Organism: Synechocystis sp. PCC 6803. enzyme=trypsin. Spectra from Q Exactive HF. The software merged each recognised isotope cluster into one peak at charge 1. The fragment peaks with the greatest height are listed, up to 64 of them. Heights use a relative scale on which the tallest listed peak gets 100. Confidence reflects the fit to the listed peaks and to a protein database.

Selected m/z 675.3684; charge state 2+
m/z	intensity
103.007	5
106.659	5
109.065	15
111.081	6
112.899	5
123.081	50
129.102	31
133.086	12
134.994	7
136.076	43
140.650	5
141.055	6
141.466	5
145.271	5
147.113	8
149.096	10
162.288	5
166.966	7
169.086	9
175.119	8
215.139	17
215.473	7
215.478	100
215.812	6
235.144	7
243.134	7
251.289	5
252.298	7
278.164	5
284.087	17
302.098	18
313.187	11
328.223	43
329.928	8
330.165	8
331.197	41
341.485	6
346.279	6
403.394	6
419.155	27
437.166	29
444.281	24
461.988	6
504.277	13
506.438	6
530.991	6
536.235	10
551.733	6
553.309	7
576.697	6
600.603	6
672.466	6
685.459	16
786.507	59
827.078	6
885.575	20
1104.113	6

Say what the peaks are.
129.102 -> y1-18, 136.076 -> Y immonium, 147.113 -> y1, 284.087 -> b3-18, 302.098 -> b3, 313.187 -> y3-18, 331.197 -> y3, 444.281 -> y4, 685.459 -> y6, 786.507 -> y7, 885.575 -> y8

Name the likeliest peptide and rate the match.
{"EGDYVTIKLPSK": "very strong"}